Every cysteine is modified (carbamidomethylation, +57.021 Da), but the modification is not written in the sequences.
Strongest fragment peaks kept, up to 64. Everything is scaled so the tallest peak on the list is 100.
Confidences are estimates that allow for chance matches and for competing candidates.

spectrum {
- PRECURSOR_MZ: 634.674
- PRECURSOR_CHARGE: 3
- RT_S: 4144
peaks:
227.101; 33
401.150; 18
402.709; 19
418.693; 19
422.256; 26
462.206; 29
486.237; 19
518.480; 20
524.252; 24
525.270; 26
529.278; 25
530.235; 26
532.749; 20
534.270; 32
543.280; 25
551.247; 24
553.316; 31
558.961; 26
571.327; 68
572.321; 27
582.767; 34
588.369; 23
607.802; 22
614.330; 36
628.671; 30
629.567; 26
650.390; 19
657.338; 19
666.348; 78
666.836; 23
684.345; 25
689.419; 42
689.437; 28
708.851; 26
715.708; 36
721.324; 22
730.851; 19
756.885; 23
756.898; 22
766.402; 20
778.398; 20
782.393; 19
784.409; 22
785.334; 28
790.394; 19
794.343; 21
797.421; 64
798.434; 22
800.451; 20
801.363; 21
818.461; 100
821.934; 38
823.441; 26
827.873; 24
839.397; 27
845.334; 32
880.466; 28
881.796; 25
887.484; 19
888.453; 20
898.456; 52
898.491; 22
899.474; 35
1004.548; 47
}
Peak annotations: 588.369 y5 | 689.419 y6 +T | 818.461 y7 +E | 1004.548 y8 +W | 666.348 y11^2+ +PET | 821.934 y14^2+ +LPT | 571.327 b5 | 797.421 b7 +PE | 898.456 b8 +T | 778.398 b13^2+ | 800.451 y7-18 | 657.338 y11-18^2+ | 756.885 y13-17^2+ | 553.316 b5-18 | 880.466 b8-18 | 534.270 b9-17^2+ | 628.671 precursor-18^3+
Ranking:
1. MKLPTPETWETQISLK [high, 99%]
PTMs: none
Elemental formula: C86H140N20O26S
Matched intensity: 39%
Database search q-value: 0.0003
Observed mass: 1901.000 Da

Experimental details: The sample derives from Adineta vaga. Recorded for this sample: material: whole animal soluble protein extract. The peptides result from digestion with trypsin. The data come from timsTOF Pro.